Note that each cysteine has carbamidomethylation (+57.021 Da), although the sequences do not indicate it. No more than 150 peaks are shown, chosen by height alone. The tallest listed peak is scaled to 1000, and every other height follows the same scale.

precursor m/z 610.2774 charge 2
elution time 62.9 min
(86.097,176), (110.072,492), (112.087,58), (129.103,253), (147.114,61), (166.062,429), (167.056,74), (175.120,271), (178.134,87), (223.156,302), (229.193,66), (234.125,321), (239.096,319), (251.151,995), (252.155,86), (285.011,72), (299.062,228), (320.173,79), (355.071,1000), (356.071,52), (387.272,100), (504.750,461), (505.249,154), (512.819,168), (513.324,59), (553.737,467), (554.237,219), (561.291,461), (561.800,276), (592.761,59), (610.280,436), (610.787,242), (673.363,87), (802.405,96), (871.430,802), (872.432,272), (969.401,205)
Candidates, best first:
1. LHS(+79.97)ENGDLVR (99%)
Modifications: phosphorylation on S3; Theoretical neutral mass: 1218.5394 Da; Mass error: +0.7 ppm; Intensity explained: 65%; Backbone bonds with an ion: 6 of 9; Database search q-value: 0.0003; Species: Caenorhabditis elegans; Precursor neutral mass: 1218.540 Da; Stretches of unproven order: N5-D7, L8-V9
Annotation:
86.097	L/I immonium
110.072	H immonium
112.087	R-NH3 immonium
175.120	y1
223.156	a2
251.151	b2
252.155	b2 M+1
320.173	b3-H3PO4
387.272	y3
504.750	y9-H3PO4^2+
505.249	y9-H3PO4^2+ M+1
553.737	y9^2+
554.237	y9^2+ M+1
561.291	p-H3PO4^2+
610.280	p^2+
610.787	p^2+ M+1
673.363	y6
802.405	y7
871.430	y8-H3PO4
872.432	y8-H3PO4 M+1
969.401	y8

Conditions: This one is from Caenorhabditis elegans. Sample conditions: material: whole animals, neuronal proteins labelled by TurboID; genotype: pan-neuronal pkc-1(A160E) gain of function; pan-neuronal TurboID; time: young adult; extract: streptavidin-enriched proteins, phosphopeptides. The sample was digested using trypsin. Instrument used: Q Exactive HF. Fragmentation used: HCD.